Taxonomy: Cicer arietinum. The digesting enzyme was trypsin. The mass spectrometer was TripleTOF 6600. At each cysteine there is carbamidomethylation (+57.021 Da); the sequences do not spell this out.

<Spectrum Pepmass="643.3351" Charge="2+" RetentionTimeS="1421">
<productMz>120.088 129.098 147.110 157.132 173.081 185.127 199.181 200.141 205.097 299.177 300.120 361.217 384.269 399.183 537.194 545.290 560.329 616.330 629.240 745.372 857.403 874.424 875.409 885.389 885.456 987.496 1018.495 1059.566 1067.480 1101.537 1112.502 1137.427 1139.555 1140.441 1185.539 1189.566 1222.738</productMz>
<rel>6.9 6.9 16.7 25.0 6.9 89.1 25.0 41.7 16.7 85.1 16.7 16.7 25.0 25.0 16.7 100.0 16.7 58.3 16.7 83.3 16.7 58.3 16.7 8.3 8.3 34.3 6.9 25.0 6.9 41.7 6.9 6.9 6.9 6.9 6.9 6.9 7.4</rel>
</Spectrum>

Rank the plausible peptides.
ALNIEEAPSDVK (confidence 99%)

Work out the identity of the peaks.
157.13,a2
185.13,b2
300.12,internal PSD
545.29,y5
616.33,y6
745.37,y7
874.42,y8
987.50,y9
1101.54,y10
1139.56,b11

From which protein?
Glutaredoxin-dependent peroxiredoxin (LOC101493242, A0A3Q7K7E0), residues 174 to 185.

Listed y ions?
y5, y6, y7, y8, y9 and y10.

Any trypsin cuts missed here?
No.

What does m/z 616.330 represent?
m/z 616.330 represents y6, namely the last 6 residues (APSDVK), charge 1+.